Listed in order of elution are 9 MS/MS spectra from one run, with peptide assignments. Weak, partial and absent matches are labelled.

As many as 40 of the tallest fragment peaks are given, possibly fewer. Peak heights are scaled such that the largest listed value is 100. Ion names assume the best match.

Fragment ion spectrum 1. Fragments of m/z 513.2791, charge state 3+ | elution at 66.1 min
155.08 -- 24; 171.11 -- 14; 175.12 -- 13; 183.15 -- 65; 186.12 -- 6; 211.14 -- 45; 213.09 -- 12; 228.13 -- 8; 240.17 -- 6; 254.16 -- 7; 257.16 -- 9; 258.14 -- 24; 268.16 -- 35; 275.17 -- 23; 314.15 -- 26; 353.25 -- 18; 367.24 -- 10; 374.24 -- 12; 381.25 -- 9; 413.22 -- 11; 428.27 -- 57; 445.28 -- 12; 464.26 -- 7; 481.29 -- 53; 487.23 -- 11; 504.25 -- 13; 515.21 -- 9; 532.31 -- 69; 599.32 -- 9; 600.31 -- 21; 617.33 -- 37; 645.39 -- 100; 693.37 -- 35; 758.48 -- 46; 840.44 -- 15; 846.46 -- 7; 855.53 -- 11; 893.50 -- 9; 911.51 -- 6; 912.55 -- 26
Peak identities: -
Assignment: unknown

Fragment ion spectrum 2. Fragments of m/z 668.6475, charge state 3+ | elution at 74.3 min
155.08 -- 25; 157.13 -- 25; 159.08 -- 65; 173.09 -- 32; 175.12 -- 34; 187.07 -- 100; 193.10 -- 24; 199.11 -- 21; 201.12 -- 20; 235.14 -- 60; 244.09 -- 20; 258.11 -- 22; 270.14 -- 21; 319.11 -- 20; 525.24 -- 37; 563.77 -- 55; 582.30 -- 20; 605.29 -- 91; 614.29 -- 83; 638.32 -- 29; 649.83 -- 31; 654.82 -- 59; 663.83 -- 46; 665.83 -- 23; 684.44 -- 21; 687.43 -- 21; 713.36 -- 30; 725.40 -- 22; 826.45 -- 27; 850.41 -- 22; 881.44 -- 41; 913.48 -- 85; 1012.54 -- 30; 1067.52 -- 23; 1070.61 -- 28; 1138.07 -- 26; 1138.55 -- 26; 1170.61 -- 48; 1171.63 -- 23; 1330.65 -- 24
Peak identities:
ion	m/z
a2	159.08
y1	175.12
b2	187.07
int ADG	244.09
b3	258.11
int C[Carbamidomethyl]GT	319.11
y12^2	665.83
y13-H2O^2	713.36
y6	725.40
y7	826.45
y8	913.48
y9	1012.54
y11	1170.61
y12	1330.65
Assignment: GEADGMIC[Carbamidomethyl]GTVSTTAAH[Carbamidomethyl]LR (0.70); else other (0.30)

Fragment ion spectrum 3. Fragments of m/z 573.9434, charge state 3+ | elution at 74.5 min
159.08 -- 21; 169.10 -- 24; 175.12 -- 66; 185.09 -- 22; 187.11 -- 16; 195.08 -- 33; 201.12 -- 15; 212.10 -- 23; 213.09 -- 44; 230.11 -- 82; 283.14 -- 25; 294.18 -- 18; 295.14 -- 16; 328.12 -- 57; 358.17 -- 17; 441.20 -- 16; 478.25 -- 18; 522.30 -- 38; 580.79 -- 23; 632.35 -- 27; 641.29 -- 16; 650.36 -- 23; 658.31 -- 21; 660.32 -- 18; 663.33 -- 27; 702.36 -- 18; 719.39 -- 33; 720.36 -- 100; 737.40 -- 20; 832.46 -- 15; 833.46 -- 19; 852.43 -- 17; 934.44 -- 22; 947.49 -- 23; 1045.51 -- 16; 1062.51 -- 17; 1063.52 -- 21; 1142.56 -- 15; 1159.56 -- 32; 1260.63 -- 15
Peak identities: -
Assignment: none found

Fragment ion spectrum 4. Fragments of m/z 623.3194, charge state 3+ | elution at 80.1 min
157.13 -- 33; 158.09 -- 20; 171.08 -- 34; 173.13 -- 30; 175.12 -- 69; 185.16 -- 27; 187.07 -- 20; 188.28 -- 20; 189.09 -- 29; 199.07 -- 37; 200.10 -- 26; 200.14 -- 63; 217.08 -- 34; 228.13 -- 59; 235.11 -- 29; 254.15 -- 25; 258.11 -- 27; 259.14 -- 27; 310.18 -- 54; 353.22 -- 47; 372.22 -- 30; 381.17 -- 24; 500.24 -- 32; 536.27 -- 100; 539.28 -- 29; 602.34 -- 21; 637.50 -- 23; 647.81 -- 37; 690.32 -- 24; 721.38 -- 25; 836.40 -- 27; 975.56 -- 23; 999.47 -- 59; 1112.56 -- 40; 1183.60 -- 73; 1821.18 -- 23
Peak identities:
ion	m/z
a2	189.09
b2-H2O	199.07
int QA	200.10
int LN-CO	200.14
b2	217.08
int LN	228.13
y2	310.18
y7^2	500.24
y4	536.27
b5-H2O	539.28
y10-NH3^2	647.81
y5	721.38
y7	999.47
y8	1112.56
y9	1183.60
Assignment: ESLNLQALYDK[Carbamidomethyl]PEYK (0.75); else other (0.25)

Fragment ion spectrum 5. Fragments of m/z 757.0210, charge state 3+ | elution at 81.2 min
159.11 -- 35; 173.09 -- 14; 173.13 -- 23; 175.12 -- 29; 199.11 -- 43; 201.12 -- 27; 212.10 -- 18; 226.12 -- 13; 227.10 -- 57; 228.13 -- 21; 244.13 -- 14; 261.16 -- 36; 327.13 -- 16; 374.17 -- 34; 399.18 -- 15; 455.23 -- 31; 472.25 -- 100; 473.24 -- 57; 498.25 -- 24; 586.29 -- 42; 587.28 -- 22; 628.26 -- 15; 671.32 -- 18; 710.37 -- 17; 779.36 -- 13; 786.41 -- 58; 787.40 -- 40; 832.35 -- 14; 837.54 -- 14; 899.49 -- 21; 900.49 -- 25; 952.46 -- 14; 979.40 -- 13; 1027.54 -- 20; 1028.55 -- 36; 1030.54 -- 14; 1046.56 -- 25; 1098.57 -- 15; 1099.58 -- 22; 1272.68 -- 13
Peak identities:
ion	m/z
y2-NH3	244.13
y2	261.16
b3-NH3	374.17
y4-NH3	455.23
y4	472.25
y5	586.29
y7	786.41
b7-CH4SO	832.35
y8	899.49
y9-H2O	1028.55
y9	1046.56
Assignment: FDKN[Deamidated]DQM[Oxidation]TPEFLSLNPNNK (0.65); else FDKNDQ[Deamidated]M[Oxidation]TPEFLSLNPNNK (0.20); else other (0.15)

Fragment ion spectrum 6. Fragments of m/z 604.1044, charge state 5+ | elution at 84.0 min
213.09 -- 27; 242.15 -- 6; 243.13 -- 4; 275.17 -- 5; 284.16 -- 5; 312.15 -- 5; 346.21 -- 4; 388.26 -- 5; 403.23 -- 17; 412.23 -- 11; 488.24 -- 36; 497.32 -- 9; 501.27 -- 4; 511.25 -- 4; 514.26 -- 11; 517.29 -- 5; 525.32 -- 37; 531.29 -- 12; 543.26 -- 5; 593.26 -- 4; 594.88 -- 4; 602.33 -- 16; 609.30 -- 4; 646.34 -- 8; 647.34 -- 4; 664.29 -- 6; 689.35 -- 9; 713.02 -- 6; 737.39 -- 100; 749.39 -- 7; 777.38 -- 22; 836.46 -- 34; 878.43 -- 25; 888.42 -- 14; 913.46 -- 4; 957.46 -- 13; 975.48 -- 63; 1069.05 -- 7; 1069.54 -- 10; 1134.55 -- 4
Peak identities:
ion	m/z
int LAG	242.15
y3	275.17
int SPV	284.16
y4	346.21
y5	403.23
b9^2	501.27
int PGELN	511.25
y6-NH3	514.26
y6	531.29
y7	602.33
b21^3	689.35
b22^3	713.02
y8	749.39
y28^3	888.42
b30^3	957.46
b22^2	1069.05
b23^2	1134.55
Assignment: KKPGELNYASSGN[Deamidated]GSPVHLAGAMFAQGAGAK (0.70); else other (0.30)

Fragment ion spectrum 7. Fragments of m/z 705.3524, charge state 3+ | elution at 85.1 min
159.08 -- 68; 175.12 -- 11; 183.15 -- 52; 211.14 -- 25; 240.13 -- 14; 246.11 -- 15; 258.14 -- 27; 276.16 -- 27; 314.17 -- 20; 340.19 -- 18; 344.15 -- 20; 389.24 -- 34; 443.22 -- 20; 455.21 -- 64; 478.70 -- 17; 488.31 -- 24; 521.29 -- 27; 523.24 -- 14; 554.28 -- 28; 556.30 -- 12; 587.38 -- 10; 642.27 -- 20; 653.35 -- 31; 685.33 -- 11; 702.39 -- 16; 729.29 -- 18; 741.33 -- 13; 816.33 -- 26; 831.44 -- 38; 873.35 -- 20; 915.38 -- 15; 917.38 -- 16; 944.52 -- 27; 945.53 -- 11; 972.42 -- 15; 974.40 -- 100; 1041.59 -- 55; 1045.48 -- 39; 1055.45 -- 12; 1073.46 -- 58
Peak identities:
ion	m/z
b2	159.08
int PL-CO	183.15
int PL	211.14
b3	246.11
y2-H2O	258.14
y2	276.16
int DVV	314.17
int PLE	340.19
int EDV	344.15
y3	389.24
int EDVV	443.22
int PLED	455.21
b9-H2O^2	478.70
y4	488.31
y9^2	521.29
int PLEDV	554.28
y5	587.38
int PLEDVV	653.35
y6	702.39
y7	831.44
y8	944.52
b9	974.40
y9	1041.59
a10	1045.48
b10-H2O	1055.45
b10	1073.46
Assignment: TGSSGFH[Carbamidomethyl]QDVPLEDVVIEK (0.60); else TGSSGFHQD[Carbamidomethyl]VPLEDVVIEK (0.10); else other (0.30)
Too few site-determining ions to place the modification firmly.

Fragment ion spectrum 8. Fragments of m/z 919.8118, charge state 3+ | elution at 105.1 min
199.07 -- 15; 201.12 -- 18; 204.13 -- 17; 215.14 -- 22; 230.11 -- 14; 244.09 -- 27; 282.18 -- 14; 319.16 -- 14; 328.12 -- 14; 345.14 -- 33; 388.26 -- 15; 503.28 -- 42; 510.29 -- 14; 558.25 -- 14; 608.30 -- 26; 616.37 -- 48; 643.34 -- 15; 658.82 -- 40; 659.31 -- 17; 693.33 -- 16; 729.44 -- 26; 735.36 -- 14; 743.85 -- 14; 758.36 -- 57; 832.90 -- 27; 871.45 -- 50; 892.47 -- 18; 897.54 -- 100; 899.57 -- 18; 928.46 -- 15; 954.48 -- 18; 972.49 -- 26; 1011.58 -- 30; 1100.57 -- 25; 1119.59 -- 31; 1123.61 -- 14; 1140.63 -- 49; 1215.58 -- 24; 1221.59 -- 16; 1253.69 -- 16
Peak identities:
ion	m/z
b2	201.12
int IT	215.14
int TQ	230.11
int QD	244.09
int PAI	282.18
int TQD	345.14
y3	388.26
y4	503.28
int PAILD	510.29
b11^2	608.30
y5	616.37
b6	643.34
b12^2	658.82
b13-H2O^2	693.33
y6	729.44
b14-H2O^2	743.85
b7	758.36
b8	871.45
y8	897.54
b9-H2O	954.48
b9	972.49
y9	1011.58
b10	1100.57
y10-NH3	1123.61
y10	1140.63
b11	1215.58
y11	1253.69
Assignment: SLAK[Carbamidomethyl]GEDITQDTSTLENPAILDQLK (0.65); else other (0.35)

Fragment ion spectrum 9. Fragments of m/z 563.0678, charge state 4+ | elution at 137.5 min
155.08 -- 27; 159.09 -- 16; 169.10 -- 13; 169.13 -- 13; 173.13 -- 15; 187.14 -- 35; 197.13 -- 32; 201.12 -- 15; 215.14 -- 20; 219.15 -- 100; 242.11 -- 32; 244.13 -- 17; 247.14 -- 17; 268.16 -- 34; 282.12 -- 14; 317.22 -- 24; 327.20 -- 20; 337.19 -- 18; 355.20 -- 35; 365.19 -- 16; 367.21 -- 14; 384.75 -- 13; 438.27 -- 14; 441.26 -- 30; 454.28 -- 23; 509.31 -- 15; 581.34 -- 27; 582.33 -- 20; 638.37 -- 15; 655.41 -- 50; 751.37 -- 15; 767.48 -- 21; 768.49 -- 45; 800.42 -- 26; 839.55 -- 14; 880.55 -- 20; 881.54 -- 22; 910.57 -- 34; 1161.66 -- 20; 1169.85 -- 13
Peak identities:
ion	m/z
a2	219.15
int PGS	242.11
b2	247.14
int SGH	282.12
y3	317.22
int PGSI	355.20
y4	454.28
y9^2	509.31
y11^2	581.34
y7	767.48
y8	880.55
y11	1161.66
Assignment: FVPGSIINM[Oxidation]ISGHLSIIHGLK (0.65); else FVP[Oxidation]GSIINMISGHLSIIHGLK (0.20)
Too few site-determining ions to place the modification firmly.

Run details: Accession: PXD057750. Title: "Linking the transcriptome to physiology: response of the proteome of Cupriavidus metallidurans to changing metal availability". The biological material was derived from Cupriavidus metallidurans CH34. Experimental condition: medium: Tris-buffered mineral salt medium with sodium gluconate. The digestion used trypsin. Fragmentation: HCD; instrument: Orbitrap Exploris 480.